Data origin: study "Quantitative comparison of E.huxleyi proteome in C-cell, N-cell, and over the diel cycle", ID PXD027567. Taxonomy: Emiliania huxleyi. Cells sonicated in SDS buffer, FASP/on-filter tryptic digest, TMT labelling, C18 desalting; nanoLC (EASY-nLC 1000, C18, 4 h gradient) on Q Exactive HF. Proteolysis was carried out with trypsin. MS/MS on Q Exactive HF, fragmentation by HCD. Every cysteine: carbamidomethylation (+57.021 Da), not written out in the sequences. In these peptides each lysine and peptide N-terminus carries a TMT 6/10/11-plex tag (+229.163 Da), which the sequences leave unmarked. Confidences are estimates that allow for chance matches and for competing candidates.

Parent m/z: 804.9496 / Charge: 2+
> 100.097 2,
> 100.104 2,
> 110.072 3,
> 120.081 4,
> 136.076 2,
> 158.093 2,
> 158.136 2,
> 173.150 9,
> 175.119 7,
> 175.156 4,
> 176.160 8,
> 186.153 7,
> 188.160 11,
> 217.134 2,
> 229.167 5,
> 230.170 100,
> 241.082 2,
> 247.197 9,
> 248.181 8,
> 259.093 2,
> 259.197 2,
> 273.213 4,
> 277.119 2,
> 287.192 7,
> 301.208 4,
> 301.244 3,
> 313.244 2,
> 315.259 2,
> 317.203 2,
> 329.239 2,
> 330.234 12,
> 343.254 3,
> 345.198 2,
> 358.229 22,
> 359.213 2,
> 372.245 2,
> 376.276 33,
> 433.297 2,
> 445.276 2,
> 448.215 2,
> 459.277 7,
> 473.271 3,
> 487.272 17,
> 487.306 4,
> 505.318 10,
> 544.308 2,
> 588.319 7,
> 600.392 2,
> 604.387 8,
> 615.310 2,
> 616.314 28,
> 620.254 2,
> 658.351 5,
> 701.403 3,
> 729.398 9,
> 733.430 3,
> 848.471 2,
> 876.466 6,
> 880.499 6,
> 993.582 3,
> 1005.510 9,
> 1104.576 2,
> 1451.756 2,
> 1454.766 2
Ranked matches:
1) QEEIFEVEK [0.99]
Modified residues: only the fixed ones
Formula: C67[13C]8H119N13[15N]2O23
Monoisotopic mass: 1607.8812 Da
Precursor mass error: +2.1 ppm
Explained intensity: 68%
Order not fixed by the main ion series: none
Assignments:
> 100.097 2 <unknown>,
> 100.104 2 <unknown>,
> 110.072 3 <unknown>,
> 120.081 4 <Imm-F>,
> 136.076 2 <unknown>,
> 158.093 2 <unknown>,
> 158.136 2 <unknown>,
> 173.150 9 <unknown>,
> 175.119 7 <unknown>,
> 175.156 4 <unknown>,
> 176.160 8 <unknown>,
> 186.153 7 <unknown>,
> 188.160 11 <unknown>,
> 217.134 2 <unknown>,
> 229.167 5 <unknown>,
> 230.170 100 <tag ion>,
> 241.082 2 <int. EE-H2O>,
> 247.197 9 <unknown>,
> 248.181 8 <unknown>,
> 259.093 2 <int. EE>,
> 259.197 2 <unknown>,
> 273.213 4 <unknown>,
> 277.119 2 <int. FE>,
> 287.192 7 <unknown>,
> 301.208 4 <unknown>,
> 301.244 3 <unknown>,
> 313.244 2 <unknown>,
> 315.259 2 <unknown>,
> 317.203 2 <unknown>,
> 329.239 2 <unknown>,
> 330.234 12 <a1>,
> 343.254 3 <unknown>,
> 345.198 2 <unknown>,
> 358.229 22 <b1>,
> 359.213 2 <unknown>,
> 372.245 2 <unknown>,
> 376.276 33 <y1>,
> 433.297 2 <unknown>,
> 445.276 2 <unknown>,
> 448.215 2 <unknown>,
> 459.277 7 <a2>,
> 473.271 3 <unknown>,
> 487.272 17 <b2>,
> 487.306 4 <y2-H2O>,
> 505.318 10 <y2>,
> 544.308 2 <unknown>,
> 588.319 7 <a3>,
> 600.392 2 <unknown>,
> 604.387 8 <y3>,
> 615.310 2 <unknown>,
> 616.314 28 <b3>,
> 620.254 2 <unknown>,
> 658.351 5 <unknown>,
> 701.403 3 <a4>,
> 729.398 9 <b4>,
> 733.430 3 <y4>,
> 848.471 2 <a5>,
> 876.466 6 <b5>,
> 880.499 6 <y5>,
> 993.582 3 <y6>,
> 1005.510 9 <b6>,
> 1104.576 2 <b7>,
> 1451.756 2 <unknown>,
> 1454.766 2 <unknown>